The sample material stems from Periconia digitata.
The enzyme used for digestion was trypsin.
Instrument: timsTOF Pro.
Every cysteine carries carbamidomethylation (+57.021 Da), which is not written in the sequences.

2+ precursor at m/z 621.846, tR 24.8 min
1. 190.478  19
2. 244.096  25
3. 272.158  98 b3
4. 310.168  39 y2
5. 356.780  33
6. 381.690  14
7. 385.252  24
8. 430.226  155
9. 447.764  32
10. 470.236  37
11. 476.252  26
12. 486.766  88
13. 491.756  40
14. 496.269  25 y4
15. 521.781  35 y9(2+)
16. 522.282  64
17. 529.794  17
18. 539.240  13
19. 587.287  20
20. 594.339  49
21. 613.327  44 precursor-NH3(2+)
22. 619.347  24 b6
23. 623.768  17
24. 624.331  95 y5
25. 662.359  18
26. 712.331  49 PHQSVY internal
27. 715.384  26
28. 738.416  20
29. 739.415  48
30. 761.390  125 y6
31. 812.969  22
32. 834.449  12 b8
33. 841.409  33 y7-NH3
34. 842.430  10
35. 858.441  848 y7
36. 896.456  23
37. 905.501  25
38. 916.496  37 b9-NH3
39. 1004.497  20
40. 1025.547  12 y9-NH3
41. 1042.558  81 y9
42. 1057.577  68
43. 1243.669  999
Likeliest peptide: SLALPHQSVYK (almost certain, 99%)
Calculated mass: 1241.6768 Da
Matched intensity: 44%
Bond coverage: 8 of 10
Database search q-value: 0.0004
Observed mass: 1241.677 Da